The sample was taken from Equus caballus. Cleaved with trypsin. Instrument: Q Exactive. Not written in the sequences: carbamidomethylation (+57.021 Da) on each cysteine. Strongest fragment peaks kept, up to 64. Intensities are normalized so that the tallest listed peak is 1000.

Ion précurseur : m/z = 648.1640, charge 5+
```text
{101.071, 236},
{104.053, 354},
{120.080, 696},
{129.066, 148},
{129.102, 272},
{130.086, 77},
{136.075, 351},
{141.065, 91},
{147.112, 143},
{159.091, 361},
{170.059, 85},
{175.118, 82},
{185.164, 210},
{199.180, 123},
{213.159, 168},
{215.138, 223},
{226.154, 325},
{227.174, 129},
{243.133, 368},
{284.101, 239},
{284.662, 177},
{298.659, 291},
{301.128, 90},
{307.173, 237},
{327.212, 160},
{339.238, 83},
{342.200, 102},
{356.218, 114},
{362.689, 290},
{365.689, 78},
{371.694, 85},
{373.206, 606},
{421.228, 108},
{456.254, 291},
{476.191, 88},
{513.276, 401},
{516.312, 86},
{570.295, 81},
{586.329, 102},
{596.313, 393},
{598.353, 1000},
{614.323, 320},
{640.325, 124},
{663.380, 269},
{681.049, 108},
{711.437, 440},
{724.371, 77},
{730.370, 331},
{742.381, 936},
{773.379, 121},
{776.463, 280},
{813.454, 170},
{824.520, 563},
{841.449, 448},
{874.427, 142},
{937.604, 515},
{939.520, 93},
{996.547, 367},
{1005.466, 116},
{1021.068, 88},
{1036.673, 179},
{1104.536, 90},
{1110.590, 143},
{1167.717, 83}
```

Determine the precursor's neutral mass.
The expression (m/z − 1.00728) × 5 evaluates to 3235.784 Da.

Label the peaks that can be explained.
147.11 y1 +K, 373.21 y3 +PE, 598.35 y5 +PK, 711.44 y6 +L, 356.22 y6++, 824.52 y7 +I, 937.60 y8 +L, 1036.67 y9 +V, 1167.72 y10 +M, 1021.07 y18++, 681.05 y18+++, 327.21 b3 +RVA, 456.25 b4 +E, 513.28 b5 +G, 614.32 b6 +T, 742.38 b7 +Q, 371.69 b7++, 841.45 b8 +V, 421.23 b8++, 813.45 b15++, 129.10 y1-H2O, 130.09 y1-NH3, 120.08 b2-NH3++, 596.31 b6-H2O, 298.66 b6-H2O++, 724.37 b7-H2O, 362.69 b7-H2O++, 586.33 a6, 185.16 int VI-CO, 199.18 int LI-CO, 213.16 int VI, 215.14 int IT, 226.15 int PK, 227.17 int LI, 243.13 int IE, 339.24 int LPK, 342.20 int VIE, 101.07 immonium Q, 104.05 immonium M

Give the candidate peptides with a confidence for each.
RVAEGTQVIELPFKGDDITMVLILPKPEK 0.99

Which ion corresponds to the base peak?
m/z 598.353 is identified as y5, representing the last 5 residues (PKPEK), charge 1+.

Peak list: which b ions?
b3, b4, b5, b6, b7, b8 and b15.

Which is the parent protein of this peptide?
Antithrombin-III (SERPINC1, A0A9L0S3J2), residues 356 to 384.

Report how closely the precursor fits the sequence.
With a calculated m/z of 648.1651, the error comes to -1.7 ppm.